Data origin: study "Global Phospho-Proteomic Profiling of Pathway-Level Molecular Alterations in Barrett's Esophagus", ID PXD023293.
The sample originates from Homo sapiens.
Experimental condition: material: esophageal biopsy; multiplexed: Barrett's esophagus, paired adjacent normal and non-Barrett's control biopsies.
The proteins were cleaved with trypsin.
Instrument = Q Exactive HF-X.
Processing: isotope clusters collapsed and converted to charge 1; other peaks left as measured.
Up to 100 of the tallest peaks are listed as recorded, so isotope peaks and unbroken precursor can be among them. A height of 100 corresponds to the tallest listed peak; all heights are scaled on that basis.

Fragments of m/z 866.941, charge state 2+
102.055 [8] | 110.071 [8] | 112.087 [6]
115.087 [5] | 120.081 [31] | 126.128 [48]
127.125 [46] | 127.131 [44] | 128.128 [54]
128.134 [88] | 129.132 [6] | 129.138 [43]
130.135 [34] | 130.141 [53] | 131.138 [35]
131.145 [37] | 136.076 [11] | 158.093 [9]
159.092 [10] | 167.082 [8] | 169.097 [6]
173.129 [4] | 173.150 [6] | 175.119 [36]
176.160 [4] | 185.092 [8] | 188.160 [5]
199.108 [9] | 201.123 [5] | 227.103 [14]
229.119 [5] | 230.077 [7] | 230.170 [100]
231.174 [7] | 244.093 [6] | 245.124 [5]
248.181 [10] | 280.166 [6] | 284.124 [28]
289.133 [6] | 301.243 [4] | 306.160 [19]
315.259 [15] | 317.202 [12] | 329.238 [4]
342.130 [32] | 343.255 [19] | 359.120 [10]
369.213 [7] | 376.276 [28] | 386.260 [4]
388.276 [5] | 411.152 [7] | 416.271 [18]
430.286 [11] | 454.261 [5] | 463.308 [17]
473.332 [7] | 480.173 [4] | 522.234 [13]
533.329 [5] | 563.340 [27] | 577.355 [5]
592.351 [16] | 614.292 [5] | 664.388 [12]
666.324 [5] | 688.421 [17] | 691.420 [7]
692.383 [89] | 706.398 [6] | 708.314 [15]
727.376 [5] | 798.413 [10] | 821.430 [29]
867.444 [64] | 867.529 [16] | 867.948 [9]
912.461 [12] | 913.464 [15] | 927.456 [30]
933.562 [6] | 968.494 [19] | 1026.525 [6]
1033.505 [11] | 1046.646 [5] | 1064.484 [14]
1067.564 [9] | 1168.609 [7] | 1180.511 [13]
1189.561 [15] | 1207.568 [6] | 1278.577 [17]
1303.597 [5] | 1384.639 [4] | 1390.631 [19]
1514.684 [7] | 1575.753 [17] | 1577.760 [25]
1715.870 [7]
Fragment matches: 175.12 y1 | 666.32 y6 | 912.46 y8 | 1303.60 y11 | 1390.63 y12 | 343.26 b1 | 430.29 b2 | 577.36 b3 | 706.40 b4 | 821.43 b5 | 968.49 b6 | 1067.56 b7 | 1168.61 b8 | 158.09 y1-NH3 | 245.12 y2-NH3 | 315.26 a1 | 102.06 immonium E | 112.09 immonium R-NH3 | 120.08 immonium F | 230.17 tag ion | 126.13 tag reporter | 127.13 tag reporter | 127.13 tag reporter | 128.13 tag reporter | 128.13 tag reporter | 129.13 tag reporter | 129.14 tag reporter | 130.14 tag reporter | 130.14 tag reporter | 131.14 tag reporter | 131.15 tag reporter | 231.17 tag ion isotope
Best hit: [TMT6plex]-LSFEDFVTMTASR
P(correct): 99%
PTMs: a TMT 6/10/11-plex tag on the N-terminus
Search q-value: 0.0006
Protein match: Peflin (PEF1, Q9UBV8)
Taxon: Homo sapiens
Neutral mass: 1731.867 Da
Stretches of unproven order: M9-S12